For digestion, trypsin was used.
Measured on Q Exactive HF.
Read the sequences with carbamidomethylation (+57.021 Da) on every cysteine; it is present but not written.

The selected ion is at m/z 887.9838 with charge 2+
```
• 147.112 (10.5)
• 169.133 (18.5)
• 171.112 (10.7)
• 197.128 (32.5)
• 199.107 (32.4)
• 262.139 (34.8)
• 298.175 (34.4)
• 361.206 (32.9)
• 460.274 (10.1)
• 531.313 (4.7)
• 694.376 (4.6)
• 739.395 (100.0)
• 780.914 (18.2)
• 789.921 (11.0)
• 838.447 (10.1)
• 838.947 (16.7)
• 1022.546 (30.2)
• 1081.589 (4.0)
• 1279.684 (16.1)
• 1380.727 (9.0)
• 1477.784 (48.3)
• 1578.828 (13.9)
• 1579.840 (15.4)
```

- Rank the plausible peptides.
    VPTPTGSLTNLYAVVDK - 99%

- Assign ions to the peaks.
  [(147.112, "y1+"), (262.139, "y2+"), (361.206, "y3+"), (460.274, "y4+"), (531.313, "y5+"), (694.376, "y6+"), (1022.546, "y9+"), (1279.684, "y12+"), (1380.727, "y13+"), (1477.784, "y14+"), (739.395, "y14++"), (1578.828, "y15+"), (789.921, "y15++"), (838.447, "y16++"), (197.128, "b2+"), (298.175, "b3+"), (1081.589, "b11+"), (780.914, "y15-H2O++"), (169.133, "a2+"), (171.112, "internal AV"), (199.107, "internal PT"), (838.947, "y16++ 13C"), (1579.840, "y15+ 13C")]

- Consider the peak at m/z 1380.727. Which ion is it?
  Assignment for m/z 1380.727: y13+, i.e. the last 13 residues (TGSLTNLYAVVDK), charge 1+.

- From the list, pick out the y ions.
  y1, y2, y3, y4, y5, y6, y9, y12, y13, y14, y15 and y16.